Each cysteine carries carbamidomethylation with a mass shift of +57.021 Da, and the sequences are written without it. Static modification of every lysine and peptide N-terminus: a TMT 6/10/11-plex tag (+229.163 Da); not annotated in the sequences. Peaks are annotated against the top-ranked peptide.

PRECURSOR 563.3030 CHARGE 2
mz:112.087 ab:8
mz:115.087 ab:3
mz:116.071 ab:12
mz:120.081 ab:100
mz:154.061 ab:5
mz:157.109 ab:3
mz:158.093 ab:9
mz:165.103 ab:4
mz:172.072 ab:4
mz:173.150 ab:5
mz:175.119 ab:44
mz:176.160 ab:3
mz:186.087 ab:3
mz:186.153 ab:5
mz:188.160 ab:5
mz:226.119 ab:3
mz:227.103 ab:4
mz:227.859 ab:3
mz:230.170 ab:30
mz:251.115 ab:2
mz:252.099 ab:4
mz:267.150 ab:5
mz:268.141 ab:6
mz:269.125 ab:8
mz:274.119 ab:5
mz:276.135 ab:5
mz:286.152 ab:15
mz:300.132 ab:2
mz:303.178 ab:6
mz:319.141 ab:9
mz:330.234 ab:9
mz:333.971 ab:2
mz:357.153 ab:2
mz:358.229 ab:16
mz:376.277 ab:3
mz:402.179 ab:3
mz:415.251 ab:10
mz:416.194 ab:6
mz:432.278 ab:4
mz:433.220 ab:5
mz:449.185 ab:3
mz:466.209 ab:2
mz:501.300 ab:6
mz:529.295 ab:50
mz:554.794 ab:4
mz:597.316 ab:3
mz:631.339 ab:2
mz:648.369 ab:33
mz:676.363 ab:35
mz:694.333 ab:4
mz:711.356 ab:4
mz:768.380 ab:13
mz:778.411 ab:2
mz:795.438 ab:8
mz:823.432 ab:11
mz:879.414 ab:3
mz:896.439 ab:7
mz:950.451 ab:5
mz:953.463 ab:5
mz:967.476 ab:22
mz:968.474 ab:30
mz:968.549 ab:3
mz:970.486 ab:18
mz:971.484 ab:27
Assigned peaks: 112.09 (immonium R-NH3), 120.08 (immonium F), 157.11 (y1-H2O), 158.09 (y1-NH3), 172.07 (internal-GN), 175.12 (y1), 230.17 (intact tag), 276.14 (internal-FQ), 286.15 (y2-NH3), 303.18 (y2), 319.14 (internal-GNF), 330.23 (a1), 358.23 (b1), 415.25 (b2), 433.22 (y3-NH3), 466.21 (internal-GNFF), 501.30 (a3), 529.30 (b3), 554.79 (parent-NH3++), 597.32 (y4), 648.37 (a4), 676.36 (b4), 694.33 (y5-NH3), 711.36 (y5), 768.38 (y6), 795.44 (a5), 823.43 (b5)
ID: QGNFFQR
Estimated confidence: 99%
Mods: only the fixed ones | Chemical formula: C48[13C]4H77N14[15N]O13 | Matched intensity: 66% | Backbone bonds with an ion: 6 of 6 | Protein: Eukaryotic translation initiation factor 3 subunit C (eIF3c, A1ZAX1) | Order not fixed by the main ion series: none

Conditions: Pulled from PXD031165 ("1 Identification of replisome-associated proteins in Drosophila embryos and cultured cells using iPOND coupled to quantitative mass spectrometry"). Sample: Drosophila melanogaster. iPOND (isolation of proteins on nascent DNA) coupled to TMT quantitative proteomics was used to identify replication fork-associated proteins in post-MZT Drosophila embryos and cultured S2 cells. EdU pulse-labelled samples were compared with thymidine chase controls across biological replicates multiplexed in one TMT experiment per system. Experimental condition: extract: iPOND streptavidin pull-down of EdU-labelled nascent chromatin; multiplexed conditions: EdU pulse and thymidine chase replicates. The proteins were cleaved with trypsin. The peptide ions were fragmented by HCD.